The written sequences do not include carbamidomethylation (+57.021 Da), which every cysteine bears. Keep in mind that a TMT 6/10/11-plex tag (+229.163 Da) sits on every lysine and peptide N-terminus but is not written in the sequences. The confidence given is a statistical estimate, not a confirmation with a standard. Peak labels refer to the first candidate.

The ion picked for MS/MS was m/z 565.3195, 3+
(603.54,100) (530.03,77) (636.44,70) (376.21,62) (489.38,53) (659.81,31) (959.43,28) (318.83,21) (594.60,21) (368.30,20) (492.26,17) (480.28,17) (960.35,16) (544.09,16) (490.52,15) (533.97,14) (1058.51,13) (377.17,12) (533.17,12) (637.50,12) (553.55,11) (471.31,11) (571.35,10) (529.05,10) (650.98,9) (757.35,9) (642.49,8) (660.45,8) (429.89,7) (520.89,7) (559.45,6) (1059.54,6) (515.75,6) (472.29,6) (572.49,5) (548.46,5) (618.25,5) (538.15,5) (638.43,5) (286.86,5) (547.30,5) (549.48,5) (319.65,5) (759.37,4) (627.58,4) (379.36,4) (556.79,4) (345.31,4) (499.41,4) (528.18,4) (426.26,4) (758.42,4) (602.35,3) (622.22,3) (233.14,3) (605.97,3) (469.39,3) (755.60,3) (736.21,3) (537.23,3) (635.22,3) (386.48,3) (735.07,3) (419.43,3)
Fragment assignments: 376.21 (y(1)); 489.38 (y(2)); 636.44 (y(3)); 318.83 (y(3) 2+); 368.30 (y(4) 2+); 469.39 (y(6) 2+); 571.35 (b(3)); 642.49 (b(4)); 757.35 (b(5)); 379.36 (b(5) 2+); 959.43 (b(7)); 480.28 (b(7) 2+); 1058.51 (b(8)); 530.03 (b(8) 2+); 603.54 (b(9) 2+); 659.81 (b(10) 2+); 650.98 (b(10)-H2O 2+); 471.31 (y(2)-H2O or b(7)-H2O 2+); 377.17 (y(1) iso1); 490.52 (y(2) iso1); 637.50 (y(3) iso1); 758.42 (b(5) iso1); 960.35 (b(7) iso1); 1059.54 (b(8) iso1)
Candidate sequences:
- EIVADSDVM[Oxidation]LK, 99%
Elemental formula: C68[13C]8H130N14[15N]2O24S
Precursor error: -0.4 ppm
Bond coverage: 7 of 10
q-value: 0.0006
Measured neutral mass: 1692.937 Da

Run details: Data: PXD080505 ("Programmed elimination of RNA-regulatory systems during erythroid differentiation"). The study covers Homo sapiens and Mus musculus. Conditions of this sample: material: sorted blood reticulocytes; method: TMT multiplexed, SPS-MS3 with FAIMS; fraction: BPRP fraction 12. Protease: trypsin. MS2 fragmentation method: CID. Fragment tolerance: 0.5 m/z.